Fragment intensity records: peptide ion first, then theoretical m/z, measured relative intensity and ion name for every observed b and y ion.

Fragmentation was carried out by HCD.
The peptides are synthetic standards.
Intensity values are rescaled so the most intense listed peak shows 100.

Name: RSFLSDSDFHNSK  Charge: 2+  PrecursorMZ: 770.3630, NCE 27
147.11	14	y1
234.14	14	y2
348.19	41	y3
485.25	18	y4
596.77	49	b10^2
632.32	48	y5
653.79	100	b11^2
697.31	56	b12^2
706.35	78	b6
834.37	17	y7
908.41	78	b8
1055.48	30	b9
1192.54	34	b10

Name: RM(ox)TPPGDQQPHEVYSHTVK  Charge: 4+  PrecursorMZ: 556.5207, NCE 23
147.11	4	y1
203.10	8	b3^2
251.63	18	b4^2
300.15	6	b5^2
304.14	5	b2
328.66	5	b6^2
386.18	8	b7^2
399.54	3	y10^3
405.19	72	b3
450.21	7	b8^2
484.91	7	y12^3
502.24	7	b4
514.23	10	b9^2
523.25	5	y13^3
542.26	5	y14^3
550.28	26	y9^2
574.61	9	y15^3
598.81	46	y10^2
599.30	23	b5
606.96	42	y16^3
656.32	9	b6
662.84	11	y11^2
692.99	3	b18^3
726.87	20	y12^2
745.35	3	b13^2
771.35	9	b7
784.38	22	y13^2
812.89	77	y14^2
861.42	100	y15^2
899.40	4	b8
909.94	3	y16^2

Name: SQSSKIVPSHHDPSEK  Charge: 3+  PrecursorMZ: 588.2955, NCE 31
147.11	15	y1
216.10	35	b2
276.16	6	y2
303.13	7	b3
356.67	14	y6^2
363.19	6	y3
425.20	11	y7^2
460.24	100	y4
517.24	19	y9^2
518.26	5	b5
526.28	2	b10^2
566.77	9	y10^2
575.27	12	y5
594.81	3	b11^2
623.31	7	y11^2
631.34	10	b6
652.32	68	b12^2
687.36	8	y12^2
700.85	2	b13^2
712.33	26	y6
730.41	20	b7
730.88	9	y13^2
744.37	4	b14^2
774.39	31	y14^2
808.89	10	b15^2
849.38	5	y7
914.49	8	b9
936.42	3	y8
1033.47	33	y9
1051.55	10	b10
1132.54	7	y10
1245.62	2	y11

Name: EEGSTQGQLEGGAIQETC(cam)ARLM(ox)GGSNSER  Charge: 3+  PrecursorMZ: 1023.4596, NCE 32
175.12	23	y1
259.09	8	b2
304.16	6	y2
316.11	5	b3
391.19	4	y3
505.24	5	y4
561.77	3	y10^2
597.29	4	y11^2
677.30	5	y12^2
689.27	6	b7
706.31	13	y7
727.83	13	y13^2
792.35	13	y14^2
817.33	6	b8
856.38	19	y15^2
912.92	13	y16^2
930.42	4	b9
948.44	9	y17^2
976.95	15	y18^2
1005.46	100	y19^2
1069.98	63	y20^2
1126.52	39	y21^2
1182.03	9	b22^2
1190.55	13	y22^2
1210.54	15	b23^2
1219.06	61	y23^2
1283.09	13	y24^2

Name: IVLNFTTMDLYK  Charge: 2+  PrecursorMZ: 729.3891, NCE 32
147.11	11	y1
213.16	100	b2
310.18	16	y2
326.24	7	b3
423.26	16	y3
440.29	3	b4
538.29	16	y4
587.36	2	b5
669.33	13	y5
770.38	31	y6
871.42	53	y7
1018.49	48	y8
1132.53	55	y9
1245.62	70	y10
1344.69	6	y11

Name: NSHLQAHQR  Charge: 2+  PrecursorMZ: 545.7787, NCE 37
175.12	35	y1
303.18	12	y2
339.14	36	b3
440.24	20	y3
445.24	46	y7^2
452.23	5	b4
488.76	10	y8^2
511.27	48	y4
639.33	98	y5
651.32	4	b6
752.42	100	y6
889.48	17	y7

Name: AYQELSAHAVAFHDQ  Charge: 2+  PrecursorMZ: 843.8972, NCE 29
147.08	5	y1
235.11	33	b2
262.10	23	y2
363.17	55	b3
399.16	100	y3
462.72	5	y8^2
486.23	2	b9^2
492.21	70	b4
535.77	1	b10^2
541.75	7	y10^2
546.23	40	y4
571.29	4	b11^2
598.30	17	y11^2
605.29	18	b5
617.27	77	y5
644.82	8	b12^2
662.82	17	y12^2
692.33	9	b6
713.35	21	b13^2
716.34	34	y6
726.85	38	y13^2
763.36	5	b7
770.86	59	b14^2
787.37	45	y7
808.38	16	y14^2
900.42	26	b8
924.43	58	y8
971.46	32	b9
995.47	34	y9
1070.53	40	b10
1082.50	78	y10
1141.56	35	b11
1195.59	34	y11
1288.63	46	b12
1324.63	29	y12
1425.69	6	b13
1452.69	7	y13
1540.72	1	b14

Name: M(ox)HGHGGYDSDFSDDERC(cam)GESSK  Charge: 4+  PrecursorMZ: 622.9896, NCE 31
147.11	33	y1
234.14	18	y2
240.09	11	b4^2
268.61	11	b5^2
285.10	16	b2
297.12	23	b6^2
321.18	27	y3
342.12	5	b3
378.65	16	b7^2
412.19	7	y7^2
436.16	60	b8^2
472.86	4	y12^3
476.71	73	y8^2
479.18	13	b4
479.68	13	b9^2
507.24	4	y5
534.22	26	y9^2
536.20	3	b5
537.19	51	b10^2
591.74	25	y10^2
593.22	23	b6
610.72	9	b11^2
635.25	100	y11^2
667.27	7	y6
708.79	99	y12^2
735.62	7	y20^3
756.29	7	b7
766.30	60	y13^2
781.31	12	y21^3
809.82	83	y14^2
823.37	7	y7
867.33	61	y15^2
871.32	6	b8
948.86	7	y16^2
952.42	9	y8
977.37	5	y17^2
1005.88	12	y18^2
1067.44	4	y9
1073.37	12	b10
1182.47	4	y10
1269.50	8	y11

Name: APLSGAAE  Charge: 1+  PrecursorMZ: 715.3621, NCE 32
148.06	9	y1
169.10	58	b2
219.10	30	y2
282.18	33	b3
290.13	7	y3
347.16	5	y4
369.21	48	b4
426.23	71	b5
434.19	30	y5
497.27	100	b6
568.31	46	b7
644.33	39	y7

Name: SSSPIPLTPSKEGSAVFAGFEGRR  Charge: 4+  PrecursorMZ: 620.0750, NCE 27
130.09	1	y3^3
175.07	5	b2
175.12	1	y1
194.62	1	y3^2
262.10	1	b3
359.16	1	b4
361.19	1	y6^2
470.24	1	y8^2
472.24	1	b5
504.26	1	y14^3
517.28	1	y4
533.27	1	y15^3
555.30	6	y10^2
565.63	5	y16^3
598.81	1	y11^2
599.31	7	y17^3
627.32	2	y12^2
637.00	1	y18^3
664.35	2	y5
669.35	100	y19^3
691.84	2	y13^2
707.05	6	y20^3
739.40	11	y21^3
755.89	1	y14^2
768.41	9	y22^3
792.41	1	y7
797.42	1	y23^3
799.41	1	y15^2
847.93	9	y16^2
880.48	1	b9
898.46	3	y17^2
955.00	1	y18^2
1003.53	9	y19^2
1060.07	1	y20^2

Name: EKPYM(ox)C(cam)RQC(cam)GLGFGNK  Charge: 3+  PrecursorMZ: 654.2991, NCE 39
147.11	56	y1
233.13	100	y4^2
258.14	9	b2
261.16	37	y2
318.18	56	y3
318.18	56	y6^2
465.25	20	y4
522.27	43	y5
635.35	8	y6
648.80	14	y11^2
665.30	7	b5
722.32	9	y12^2
803.85	8	y13^2
852.38	10	y14^2
1296.59	14	y11
1443.63	3	y12
1496.64	5	b12

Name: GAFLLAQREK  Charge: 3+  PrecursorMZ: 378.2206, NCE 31
129.07	27	b2
147.11	20	y1
316.18	21	y5^2
372.72	49	y6^2
429.26	44	y7^2
432.26	7	y3
502.80	19	y8^2
560.32	29	y4
631.35	100	y5
744.44	88	y6
857.52	9	y7

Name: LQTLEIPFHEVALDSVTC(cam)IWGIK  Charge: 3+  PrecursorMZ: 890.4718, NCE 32
147.11	21	y1
159.11	3	y3^2
242.15	100	b2
260.20	11	y2
317.22	42	y3
343.20	33	b3
456.28	4	b4
503.30	62	y4
585.32	9	b5
589.80	4	y10^2
616.38	14	y5
689.87	3	b12^2
776.41	13	y6
864.44	11	y15^2
877.46	34	y7
976.53	8	y8
986.50	20	y17^2
1043.05	6	y18^2
1063.56	23	y9
1107.57	3	y19^2
1164.11	3	y20^2
1178.59	28	y10
1214.63	13	y21^2
1291.67	18	y11
1362.71	21	y12
1378.74	6	b12
1461.78	11	y13
1972.00	5	y17